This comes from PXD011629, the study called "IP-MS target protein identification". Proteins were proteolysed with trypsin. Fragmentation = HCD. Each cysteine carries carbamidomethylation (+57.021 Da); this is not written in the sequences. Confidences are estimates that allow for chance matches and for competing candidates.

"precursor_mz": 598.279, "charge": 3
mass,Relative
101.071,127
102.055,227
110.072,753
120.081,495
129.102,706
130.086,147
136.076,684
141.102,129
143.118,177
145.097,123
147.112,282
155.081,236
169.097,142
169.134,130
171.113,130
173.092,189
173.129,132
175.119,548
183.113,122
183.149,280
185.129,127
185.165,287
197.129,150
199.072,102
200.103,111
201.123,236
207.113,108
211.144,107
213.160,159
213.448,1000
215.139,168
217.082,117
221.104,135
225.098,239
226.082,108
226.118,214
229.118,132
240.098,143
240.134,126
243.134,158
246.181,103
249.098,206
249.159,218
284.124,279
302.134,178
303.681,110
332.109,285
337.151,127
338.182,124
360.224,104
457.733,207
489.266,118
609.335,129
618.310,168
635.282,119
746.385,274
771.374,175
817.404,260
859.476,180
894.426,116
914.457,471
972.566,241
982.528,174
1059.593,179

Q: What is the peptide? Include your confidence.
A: ATEVSEDFPAQEENVK
Reliability: high

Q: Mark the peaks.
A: 147.112 = y1, 246.181 = y2, 360.224 = y3, 489.266 = y4, 618.310 = y5, 817.404 = y7, 914.457 = y8, 457.733 = y8^2+, 173.092 = b2, 302.134 = b3, 129.102 = y1-18, 130.086 = y1-17, 155.081 = b2-18, 284.124 = b3-18, 145.097 = a2, 332.109 = int. SED, 101.071 = imm Q, 102.055 = imm E, 120.081 = imm F

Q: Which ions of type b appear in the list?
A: b2 and b3.

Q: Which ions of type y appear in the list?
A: y1, y2, y3, y4, y5, y7 and y8.

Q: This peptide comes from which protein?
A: Protein C-mannosyl-transferase DPY19L3 (DPY19L3, Q6ZPD9, Homo sapiens), residues 12 to 27.

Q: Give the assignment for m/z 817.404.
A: At m/z 817.404: y7, corresponding to the last 7 residues (AQEENVK), charge 1+.